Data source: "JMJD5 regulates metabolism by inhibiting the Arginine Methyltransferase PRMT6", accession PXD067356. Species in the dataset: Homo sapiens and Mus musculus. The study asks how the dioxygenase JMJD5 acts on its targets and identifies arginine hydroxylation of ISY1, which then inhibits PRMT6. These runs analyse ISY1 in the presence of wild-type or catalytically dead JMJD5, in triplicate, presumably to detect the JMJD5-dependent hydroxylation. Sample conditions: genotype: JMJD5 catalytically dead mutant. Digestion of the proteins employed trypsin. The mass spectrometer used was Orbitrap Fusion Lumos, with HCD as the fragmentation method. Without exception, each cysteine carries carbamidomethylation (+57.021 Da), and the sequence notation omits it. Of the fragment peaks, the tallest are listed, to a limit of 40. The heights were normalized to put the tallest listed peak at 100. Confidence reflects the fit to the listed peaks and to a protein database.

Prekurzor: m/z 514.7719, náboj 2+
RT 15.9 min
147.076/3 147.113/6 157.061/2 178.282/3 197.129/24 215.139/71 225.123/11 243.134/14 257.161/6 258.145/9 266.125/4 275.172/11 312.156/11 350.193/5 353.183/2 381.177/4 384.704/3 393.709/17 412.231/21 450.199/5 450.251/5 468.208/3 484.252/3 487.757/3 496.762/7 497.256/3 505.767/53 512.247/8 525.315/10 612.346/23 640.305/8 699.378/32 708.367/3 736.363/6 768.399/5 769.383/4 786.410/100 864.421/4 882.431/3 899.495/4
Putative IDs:
1) ELSSSLHQK: 99%
Formula: C43H73N13O16
Calculated monoisotopic mass: 1027.5298 Da
Error: -0.6 ppm
Matched intensity: 84%
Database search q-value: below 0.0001
From protein: Hyaluronan mediated motility receptor (HMMR, O75330)
Location: 351-359
Ion assignments:
| m/z | ion |
|---|---|
| 786.410 | y7 |
| 215.139 | a2 |
| 505.767 | precursor-H2O++ |
| 699.378 | y6 |
| 612.346 | y5 |
| 412.231 | y3 |
| 393.709 | y7++ |
| 243.134 | b2 |
| 312.156 | b3-H2O |
| 275.172 | y2 |
| 225.123 | b2-H2O |
| 525.315 | y4 |
| 258.145 | y2-NH3 |
| 257.161 | y2-H2O |
| 147.113 | y1 |
| 736.363 | b7-H2O |
| 350.193 | y6++ |
| 768.399 | y7-H2O |
| 450.251 | y8++ |
| 266.125 | int(HQ) |
| 864.421 | b8-H2O |
| 769.383 | y7-NH3 |
| 899.495 | y8 |
| 882.431 | b8 |
| 384.704 | y7-H2O++ |